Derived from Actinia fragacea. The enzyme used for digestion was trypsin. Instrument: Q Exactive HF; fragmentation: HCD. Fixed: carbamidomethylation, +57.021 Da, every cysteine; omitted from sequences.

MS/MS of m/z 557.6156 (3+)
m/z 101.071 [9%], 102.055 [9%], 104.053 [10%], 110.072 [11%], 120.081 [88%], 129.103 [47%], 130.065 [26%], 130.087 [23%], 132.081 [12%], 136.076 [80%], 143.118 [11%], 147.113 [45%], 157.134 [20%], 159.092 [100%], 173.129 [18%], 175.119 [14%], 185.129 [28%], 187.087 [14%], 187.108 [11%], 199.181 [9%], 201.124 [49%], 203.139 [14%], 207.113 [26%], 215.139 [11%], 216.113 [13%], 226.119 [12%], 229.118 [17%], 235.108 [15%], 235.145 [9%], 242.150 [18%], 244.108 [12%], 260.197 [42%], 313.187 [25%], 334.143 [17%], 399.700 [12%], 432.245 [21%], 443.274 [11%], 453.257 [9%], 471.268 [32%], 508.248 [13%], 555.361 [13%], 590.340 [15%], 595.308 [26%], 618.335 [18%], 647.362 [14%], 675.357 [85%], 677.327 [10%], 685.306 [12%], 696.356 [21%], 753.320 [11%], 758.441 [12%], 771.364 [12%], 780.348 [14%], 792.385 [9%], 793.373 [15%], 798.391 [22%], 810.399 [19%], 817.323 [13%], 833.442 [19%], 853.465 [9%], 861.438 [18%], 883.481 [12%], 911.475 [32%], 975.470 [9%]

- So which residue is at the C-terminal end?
  Lysine, K.

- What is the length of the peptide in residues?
  It has 14 residues.

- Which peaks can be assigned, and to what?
  147.113	y1
260.197	y2
432.245	y4
595.308	y5
696.356	y6
810.399	y7
471.268	b4
618.335	b5
675.357	b6
861.438	b7
975.470	b8
129.103	y1-H2O
130.087	y1-NH3
792.385	y7-H2O
793.373	y7-NH3
453.257	b4-H2O
443.274	a4
590.340	a5
647.362	a6
833.442	a7
201.124	int. DL-CO
207.113	int. SF-CO
216.113	int. GW-CO
229.118	int. DL
235.108	int. SF
244.108	int. GW
120.081	Imm-F
136.076	Imm-Y
159.092	Imm-W

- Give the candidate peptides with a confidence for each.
  RLNSFGWNTYGDLK, probability 0.99

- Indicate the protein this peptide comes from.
  Uncharacterized protein LOC116302857 (LOC116302857, A0A6P8IM76, Actinia tenebrosa), residues 201 to 214.

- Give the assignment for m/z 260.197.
  The ion y2 gives the peak at m/z 260.197; it corresponds to the last 2 residues (LK), charge 1+.